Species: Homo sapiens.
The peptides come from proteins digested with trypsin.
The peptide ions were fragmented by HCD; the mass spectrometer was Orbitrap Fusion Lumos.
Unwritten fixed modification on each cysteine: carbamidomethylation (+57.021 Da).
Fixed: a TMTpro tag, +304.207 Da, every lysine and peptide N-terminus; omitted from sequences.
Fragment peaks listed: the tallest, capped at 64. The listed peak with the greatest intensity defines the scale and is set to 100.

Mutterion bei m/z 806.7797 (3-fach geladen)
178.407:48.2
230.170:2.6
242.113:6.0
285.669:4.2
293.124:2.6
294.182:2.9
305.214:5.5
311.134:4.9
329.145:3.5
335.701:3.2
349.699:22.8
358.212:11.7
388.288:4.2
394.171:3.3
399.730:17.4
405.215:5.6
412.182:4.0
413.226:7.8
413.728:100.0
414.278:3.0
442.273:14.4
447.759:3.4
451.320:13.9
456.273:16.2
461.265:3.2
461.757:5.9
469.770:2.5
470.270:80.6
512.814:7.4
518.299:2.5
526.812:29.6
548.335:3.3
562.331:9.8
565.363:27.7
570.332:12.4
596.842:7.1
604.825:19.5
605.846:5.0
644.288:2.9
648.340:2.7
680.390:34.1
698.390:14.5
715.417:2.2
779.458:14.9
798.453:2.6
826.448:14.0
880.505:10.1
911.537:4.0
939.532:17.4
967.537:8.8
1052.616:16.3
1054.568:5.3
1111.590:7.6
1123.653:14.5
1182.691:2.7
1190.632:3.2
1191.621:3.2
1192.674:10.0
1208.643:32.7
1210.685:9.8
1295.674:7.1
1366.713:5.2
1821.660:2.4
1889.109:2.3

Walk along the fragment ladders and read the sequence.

A precursor at m/z 806.7797 with charge 3+ means a neutral mass of 2417.317 Da.

y series (read from the C-terminus; start 19.018, water plus a proton):
y1 451.320: +432.302 = K(+304.21)
y2 565.363: +114.043 = N
y3 680.390: +115.027 = D
y4 779.458: +99.068 = V
y5 880.505: +101.047 = T
y6 967.537: +87.032 = S
y7 1054.568: +87.031 = S
y8 1111.590: +57.022 = G
y9 1208.643: +97.053 = P
y10 1295.674: +87.031 = S
y11 1366.713: +71.039 = A
MH+ - last y ion: 1051.61 = an unread stretch

b series | from N-terminus | start H+ (1.007):
b1 442.273: +441.266 = H with the terminal +304.21
b2 570.332: +128.059 = Q
b3 698.390: +128.058 = Q
b4 826.448: +128.058 = Q
b5 939.532: +113.084 = L/I
b6 1052.616: +113.084 = L/I
b7 1123.653: +71.037 = A
b8 1210.685: +87.032 = S

Spectrum assigned to HQQQLLASPGSSTVDNK (calc. 2417.316 Da). These steps cannot tell L from I.

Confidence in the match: 99%
Peak assignments: SPG internal at 242.113 | b(2)++ at 285.669 | tag ion at 305.214 | VDN internal at 329.145 | b(3)++ at 349.699 | b(4)-NH3++ at 405.215 | b(4)++ at 413.728 | a(1)+ at 414.278 | b(1)+ at 442.273 | y(1)+ at 451.320 | b(5)-H2O++ at 461.265 | b(5)-NH3++ at 461.757 | b(5)++ at 470.270 | b(6)-NH3++ at 518.299 | b(6)++ at 526.812 | y(2)-NH3+ at 548.335 | b(7)++ at 562.331 | y(2)+ at 565.363 | b(2)+ at 570.332 | b(8)-H2O++ at 596.842 | y(9)++ at 604.825 | b(8)++ at 605.846 | y(10)++ at 648.340 | y(3)+ at 680.390 | b(3)+ at 698.390 | y(4)+ at 779.458 | a(4)+ at 798.453 | b(4)+ at 826.448 | y(5)+ at 880.505 | a(5)+ at 911.537 | b(5)+ at 939.532 | y(6)+ at 967.537 | b(6)+ at 1052.616 | y(7)+ at 1054.568 | y(8)+ at 1111.590 | b(7)+ at 1123.653 | a(8)+ at 1182.691 | y(9)-H2O+ at 1190.632 | y(9)-NH3+ at 1191.621 | b(8)-H2O+ at 1192.674 | y(9)+ at 1208.643 | b(8)+ at 1210.685 | y(10)+ at 1295.674 | y(11)+ at 1366.713